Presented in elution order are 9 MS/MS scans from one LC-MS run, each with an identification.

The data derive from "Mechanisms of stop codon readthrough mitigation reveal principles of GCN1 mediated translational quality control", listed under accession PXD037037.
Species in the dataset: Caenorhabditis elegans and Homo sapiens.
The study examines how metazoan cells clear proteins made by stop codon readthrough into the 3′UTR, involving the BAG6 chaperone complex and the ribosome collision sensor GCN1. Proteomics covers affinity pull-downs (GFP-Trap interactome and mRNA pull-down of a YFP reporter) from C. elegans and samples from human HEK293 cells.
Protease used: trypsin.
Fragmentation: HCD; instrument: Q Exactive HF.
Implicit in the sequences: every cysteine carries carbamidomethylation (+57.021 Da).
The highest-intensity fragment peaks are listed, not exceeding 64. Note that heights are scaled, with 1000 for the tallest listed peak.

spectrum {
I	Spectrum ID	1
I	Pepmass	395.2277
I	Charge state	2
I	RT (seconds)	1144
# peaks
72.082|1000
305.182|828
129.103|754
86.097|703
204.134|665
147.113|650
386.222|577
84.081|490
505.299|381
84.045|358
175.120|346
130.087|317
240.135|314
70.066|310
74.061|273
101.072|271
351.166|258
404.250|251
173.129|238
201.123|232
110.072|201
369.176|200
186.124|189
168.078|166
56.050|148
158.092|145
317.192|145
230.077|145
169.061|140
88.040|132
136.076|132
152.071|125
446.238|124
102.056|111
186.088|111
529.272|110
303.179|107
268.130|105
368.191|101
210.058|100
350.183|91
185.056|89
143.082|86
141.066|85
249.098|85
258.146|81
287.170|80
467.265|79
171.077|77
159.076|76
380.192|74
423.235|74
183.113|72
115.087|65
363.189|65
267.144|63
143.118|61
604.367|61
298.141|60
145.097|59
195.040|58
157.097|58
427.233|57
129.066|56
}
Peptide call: QGVTVTGK (99%)
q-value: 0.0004 | Taxon: Caenorhabditis elegans
Annotation: 72.082 [Imm-V], 74.061 [Imm-T], 84.045 [Imm-Q-NH3], 84.081 [Imm-K-NH3], 101.072 [a1+], 129.103 [y1-H2O+], 130.087 [y1-NH3+], 141.066 [internal-TG-H2O], 147.113 [y1+], 157.097 [internal-GV], 158.092 [a2+], 159.076 [internal-TG], 168.078 [b2-H2O+], 169.061 [b2-NH3+], 173.129 [internal-VT-CO], 183.113 [internal-VT-H2O], 186.088 [b2+], 186.124 [y2-H2O+], 201.123 [internal-VT], 204.134 [y2+], 240.135 [internal-GVT-H2O], 258.146 [internal-GVT], 267.144 [b3-H2O+], 268.130 [b3-NH3+], 287.170 [y3-H2O+], 305.182 [y3+], 368.191 [b4-H2O+], 369.176 [b4-NH3+], 386.222 [precursor-H2O++], 404.250 [y4+], 467.265 [b5-H2O+], 505.299 [y5+], 604.367 [y6+]

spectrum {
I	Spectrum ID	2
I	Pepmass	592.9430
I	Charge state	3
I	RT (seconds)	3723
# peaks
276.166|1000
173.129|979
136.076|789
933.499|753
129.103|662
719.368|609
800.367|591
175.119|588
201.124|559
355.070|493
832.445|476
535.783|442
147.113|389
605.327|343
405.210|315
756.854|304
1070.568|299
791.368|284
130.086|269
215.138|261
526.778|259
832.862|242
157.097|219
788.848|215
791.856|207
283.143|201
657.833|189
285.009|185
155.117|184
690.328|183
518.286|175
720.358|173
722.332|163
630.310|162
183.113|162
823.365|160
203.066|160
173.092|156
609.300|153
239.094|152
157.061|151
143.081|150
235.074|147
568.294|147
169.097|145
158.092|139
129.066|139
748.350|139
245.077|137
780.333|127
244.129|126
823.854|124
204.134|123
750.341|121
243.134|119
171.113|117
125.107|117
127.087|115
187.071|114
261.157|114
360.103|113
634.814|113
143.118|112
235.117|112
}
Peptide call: LSDEDM[Oxidation]HTLNSIETR (99%)
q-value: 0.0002 | Taxon: Caenorhabditis elegans
Annotation: 158.092 [y1-NH3+], 173.129 [a2+], 175.119 [y1+], 183.113 [b2-H2O+], 201.124 [b2+], 203.066 [internal-SD], 215.138 [internal-TL], 243.134 [internal-IE], 245.077 [internal-DE], 276.166 [y2+], 360.103 [internal-DED], 405.210 [y3+], 526.778 [y9-H2O++], 535.783 [y9++], 605.327 [y5+], 609.300 [y10++], 719.368 [y6+], 722.332 [y12-H2O++], 756.854 [y13-CH4SO++], 780.333 [y13-NH3++], 788.848 [y13++], 823.365 [y14-H2O++], 823.854 [y14-NH3++], 832.445 [y7+], 933.499 [y8+], 1070.568 [y9+]

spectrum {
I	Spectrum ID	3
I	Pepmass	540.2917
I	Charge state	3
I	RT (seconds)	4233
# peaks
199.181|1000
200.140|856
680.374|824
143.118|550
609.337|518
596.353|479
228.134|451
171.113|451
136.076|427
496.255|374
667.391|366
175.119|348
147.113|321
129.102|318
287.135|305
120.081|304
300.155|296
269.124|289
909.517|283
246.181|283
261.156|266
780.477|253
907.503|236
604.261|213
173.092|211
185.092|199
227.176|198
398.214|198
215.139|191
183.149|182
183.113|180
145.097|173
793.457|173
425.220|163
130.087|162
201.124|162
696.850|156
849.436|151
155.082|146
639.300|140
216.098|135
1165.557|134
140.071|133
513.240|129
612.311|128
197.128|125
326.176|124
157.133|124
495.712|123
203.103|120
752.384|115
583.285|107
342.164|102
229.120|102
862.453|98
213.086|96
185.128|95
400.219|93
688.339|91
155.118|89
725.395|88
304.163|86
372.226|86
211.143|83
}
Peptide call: IINIDSTHIVDHNK (99%)
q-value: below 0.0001 | Taxon: Caenorhabditis elegans
Annotation: 129.102 [y1-H2O+], 130.087 [y1-NH3+], 147.113 [y1+], 199.181 [a2+], 227.176 [b2+], 261.156 [y2+], 398.214 [y3+], 513.240 [y4+], 583.285 [y10++], 612.311 [y5+], 688.339 [y12-NH3++], 696.850 [y12++], 725.395 [y6+], 862.453 [y7+], 1165.557 [y10+]

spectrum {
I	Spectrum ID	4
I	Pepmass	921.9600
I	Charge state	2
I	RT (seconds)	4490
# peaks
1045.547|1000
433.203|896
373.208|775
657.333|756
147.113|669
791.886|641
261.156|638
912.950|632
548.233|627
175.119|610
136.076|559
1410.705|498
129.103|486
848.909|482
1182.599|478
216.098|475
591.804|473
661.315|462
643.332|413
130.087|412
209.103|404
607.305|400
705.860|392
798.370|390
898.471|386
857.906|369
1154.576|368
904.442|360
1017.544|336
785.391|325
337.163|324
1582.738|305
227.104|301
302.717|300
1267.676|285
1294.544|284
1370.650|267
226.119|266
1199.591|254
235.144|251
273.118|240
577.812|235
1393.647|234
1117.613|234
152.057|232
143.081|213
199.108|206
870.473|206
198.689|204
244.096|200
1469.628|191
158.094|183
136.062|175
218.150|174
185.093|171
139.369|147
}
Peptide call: RTVAGGDQIFHLDGDNK (99%)
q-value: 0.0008 | Taxon: Caenorhabditis elegans
Annotation: 129.103 [y1-H2O+], 130.087 [y1-NH3+], 147.113 [y1+], 261.156 [y2+], 433.203 [y4+], 548.233 [y5+], 591.804 [b11++], 657.333 [b7+], 661.315 [y6+], 705.860 [b13++], 785.391 [b8+], 791.886 [b15++], 798.370 [y7+], 848.909 [b16++], 898.471 [b9+], 912.950 [precursor-H2O++], 1017.544 [a10+], 1045.547 [b10+], 1182.599 [b11+], 1410.705 [b13+]

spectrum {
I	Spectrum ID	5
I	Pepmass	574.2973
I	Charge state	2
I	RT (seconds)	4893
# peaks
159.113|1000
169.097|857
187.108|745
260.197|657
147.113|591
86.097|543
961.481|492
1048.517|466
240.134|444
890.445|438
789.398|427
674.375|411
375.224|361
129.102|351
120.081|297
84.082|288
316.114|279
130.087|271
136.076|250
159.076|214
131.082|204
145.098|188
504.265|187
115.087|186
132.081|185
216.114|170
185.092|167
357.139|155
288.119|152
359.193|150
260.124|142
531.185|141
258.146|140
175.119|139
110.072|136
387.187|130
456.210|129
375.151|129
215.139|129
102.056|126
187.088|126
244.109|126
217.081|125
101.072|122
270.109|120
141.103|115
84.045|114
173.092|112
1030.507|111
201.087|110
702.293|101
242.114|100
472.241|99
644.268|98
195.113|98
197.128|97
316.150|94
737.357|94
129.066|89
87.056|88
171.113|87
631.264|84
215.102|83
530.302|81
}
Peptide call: VSATDVAEDLK (99%)
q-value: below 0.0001 | Taxon: Caenorhabditis elegans
Annotation: 84.045 [Imm-E-H2O], 84.082 [Imm-K-NH3], 86.097 [Imm-L/I], 102.056 [Imm-E], 129.102 [y1-H2O+], 130.087 [y1-NH3+], 131.082 [internal-SA-CO], 145.098 [internal-AT-CO], 147.113 [y1+], 159.076 [internal-SA], 159.113 [a2+], 169.097 [b2-H2O+], 171.113 [internal-VA], 173.092 [internal-AT], 187.108 [b2+], 201.087 [internal-AE], 215.102 [internal-DV], 217.081 [internal-TD], 240.134 [b3-H2O+], 242.114 [internal-SAT-H2O], 258.146 [b3+], 260.124 [internal-SAT], 260.197 [y2+], 270.109 [internal-ATD-H2O], 288.119 [internal-ATD], 316.114 [internal-AED], 316.150 [internal-TDV], 359.193 [b4+], 375.151 [internal-SATD], 375.224 [y3+], 387.187 [internal-ATDV], 456.210 [b5-H2O+], 472.241 [y9-H2O++], 504.265 [y4+], 674.375 [y6+], 789.398 [y7+], 890.445 [y8+], 961.481 [y9+], 1030.507 [y10-H2O+], 1048.517 [y10+]

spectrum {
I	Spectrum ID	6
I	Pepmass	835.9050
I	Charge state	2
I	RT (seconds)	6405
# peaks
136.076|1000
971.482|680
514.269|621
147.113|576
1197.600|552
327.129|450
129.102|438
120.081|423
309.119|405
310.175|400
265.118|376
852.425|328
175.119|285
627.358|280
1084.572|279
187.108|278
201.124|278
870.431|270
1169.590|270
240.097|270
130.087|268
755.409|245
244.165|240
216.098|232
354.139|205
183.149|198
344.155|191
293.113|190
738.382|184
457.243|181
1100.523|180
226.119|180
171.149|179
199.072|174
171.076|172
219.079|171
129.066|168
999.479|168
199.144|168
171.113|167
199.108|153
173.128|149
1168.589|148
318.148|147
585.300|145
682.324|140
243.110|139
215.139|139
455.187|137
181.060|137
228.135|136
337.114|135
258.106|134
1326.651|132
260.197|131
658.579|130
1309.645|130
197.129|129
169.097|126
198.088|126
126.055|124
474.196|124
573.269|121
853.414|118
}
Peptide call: ESQQNLTDQLGFYK (99%)
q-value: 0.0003 | Taxon: Caenorhabditis elegans
Annotation: 120.081 [Imm-F], 129.102 [y1-H2O+], 130.087 [y1-NH3+], 136.076 [Imm-Y], 147.113 [y1+], 171.113 [internal-LG], 197.129 [internal-LT-H2O], 198.088 [internal-SQ-H2O], 199.072 [b2-H2O+], 215.139 [internal-LT], 216.098 [internal-SQ], 228.135 [internal-NL], 243.110 [internal-QN], 310.175 [y2+], 327.129 [b3-H2O+], 344.155 [internal-SQQ], 455.187 [b4-H2O+], 457.243 [y3+], 514.269 [y4+], 627.358 [y5+], 682.324 [b6-H2O+], 738.382 [y6-NH3+], 755.409 [y6+], 852.425 [y7-H2O+], 853.414 [y7-NH3+], 870.431 [y7+], 971.482 [y8+], 1084.572 [y9+], 1309.645 [y11-NH3+], 1326.651 [y11+]

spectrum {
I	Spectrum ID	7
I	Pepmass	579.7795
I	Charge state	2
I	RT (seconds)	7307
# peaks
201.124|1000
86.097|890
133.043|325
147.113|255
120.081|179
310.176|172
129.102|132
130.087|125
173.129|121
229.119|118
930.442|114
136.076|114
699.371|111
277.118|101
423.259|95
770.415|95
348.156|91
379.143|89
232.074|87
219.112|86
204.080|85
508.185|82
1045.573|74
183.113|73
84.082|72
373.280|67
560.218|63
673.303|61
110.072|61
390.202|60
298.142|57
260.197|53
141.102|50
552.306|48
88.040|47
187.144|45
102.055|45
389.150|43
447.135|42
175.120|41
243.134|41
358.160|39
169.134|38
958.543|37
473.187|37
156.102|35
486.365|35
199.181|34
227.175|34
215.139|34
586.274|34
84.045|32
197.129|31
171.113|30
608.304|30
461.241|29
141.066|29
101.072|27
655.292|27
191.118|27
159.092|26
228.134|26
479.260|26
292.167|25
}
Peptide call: DLCAFELYK (99%)
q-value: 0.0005 | Taxon: Caenorhabditis elegans
Annotation: 84.045 [Imm-E-H2O], 84.082 [Imm-K-NH3], 86.097 [Imm-L/I], 88.040 [a1+], 102.055 [Imm-E], 120.081 [Imm-F], 129.102 [y1-H2O+], 130.087 [y1-NH3+], 133.043 [Imm-C(cam)], 136.076 [Imm-Y], 147.113 [y1+], 191.118 [internal-AF-CO], 201.124 [a2+], 204.080 [internal-CA-CO], 215.139 [internal-EL-CO], 219.112 [internal-AF], 229.119 [b2+], 232.074 [internal-CA], 243.134 [internal-EL], 277.118 [internal-FE], 292.167 [y2-H2O+], 310.176 [y2+], 348.156 [internal-AFE], 379.143 [internal-CAF], 389.150 [b3+], 390.202 [internal-FEL], 423.259 [y3+], 461.241 [internal-AFEL], 508.185 [internal-CAFE], 552.306 [y4+], 699.371 [y5+], 770.415 [y6+], 930.442 [y7+]
Likely interfering peptide: ISDDELILIK, 2+, precursor 579.84. Ions: 260.197 [y2+], 373.280 [y3+], 486.365 [y4+], 560.218 [b5+], 673.303 [b6+], 958.543 [y8+], 1045.573 [y9+]

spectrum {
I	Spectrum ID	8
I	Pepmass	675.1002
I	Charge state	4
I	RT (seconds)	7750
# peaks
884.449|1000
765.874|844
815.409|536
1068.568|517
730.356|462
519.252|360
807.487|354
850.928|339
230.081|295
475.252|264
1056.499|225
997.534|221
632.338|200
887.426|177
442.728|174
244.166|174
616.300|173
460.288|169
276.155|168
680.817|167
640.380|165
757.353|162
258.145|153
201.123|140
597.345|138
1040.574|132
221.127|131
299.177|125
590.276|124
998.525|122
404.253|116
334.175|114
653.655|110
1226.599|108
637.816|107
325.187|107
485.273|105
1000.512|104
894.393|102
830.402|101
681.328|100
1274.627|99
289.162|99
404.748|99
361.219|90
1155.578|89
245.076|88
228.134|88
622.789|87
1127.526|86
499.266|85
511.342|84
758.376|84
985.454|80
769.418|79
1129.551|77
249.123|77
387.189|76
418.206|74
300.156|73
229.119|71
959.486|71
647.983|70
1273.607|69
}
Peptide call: IRQLEEDLAVAVEARDDALDAQEK (99%)
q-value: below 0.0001 | Taxon: Caenorhabditis elegans
Annotation: 201.123 [internal-DL-CO], 229.119 [internal-DL], 245.076 [internal-ED], 258.145 [y2-H2O+], 276.155 [y2+], 300.156 [internal-DLA], 387.189 [y3-NH3+], 442.728 [b7++], 475.252 [y4+], 499.266 [b8++], 590.276 [y5+], 616.300 [y11++], 640.380 [b5+], 680.817 [y12++], 730.356 [y13++], 765.874 [y14++], 769.418 [b6+], 815.409 [y15++], 850.928 [y16++], 884.449 [b7+], 997.534 [b8+], 1040.574 [a9+], 1068.568 [b9+]

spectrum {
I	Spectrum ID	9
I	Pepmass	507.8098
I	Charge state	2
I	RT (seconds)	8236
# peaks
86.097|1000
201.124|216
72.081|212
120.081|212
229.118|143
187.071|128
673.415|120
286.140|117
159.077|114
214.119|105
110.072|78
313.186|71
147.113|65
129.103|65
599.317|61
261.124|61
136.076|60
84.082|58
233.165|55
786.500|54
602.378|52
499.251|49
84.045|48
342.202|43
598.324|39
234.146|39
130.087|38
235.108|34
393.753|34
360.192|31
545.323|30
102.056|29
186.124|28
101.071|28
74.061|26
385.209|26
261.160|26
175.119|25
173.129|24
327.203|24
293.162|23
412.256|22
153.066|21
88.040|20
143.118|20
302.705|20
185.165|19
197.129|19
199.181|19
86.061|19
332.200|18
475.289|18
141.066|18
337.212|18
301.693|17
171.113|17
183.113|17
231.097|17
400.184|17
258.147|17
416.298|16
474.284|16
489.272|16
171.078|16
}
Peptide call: DLLAWLRK (99%)
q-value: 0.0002 | Taxon: Caenorhabditis elegans
Annotation: 84.082 [Imm-K-NH3], 86.097 [Imm-L/I], 88.040 [a1+], 129.103 [y1-H2O+], 130.087 [y1-NH3+], 147.113 [y1+], 201.124 [a2+], 229.118 [b2+], 301.693 [y4++], 337.212 [y5++], 342.202 [b3+], 393.753 [y6++], 416.298 [y3+], 599.317 [b5+], 602.378 [y4+], 673.415 [y5+], 786.500 [y6+]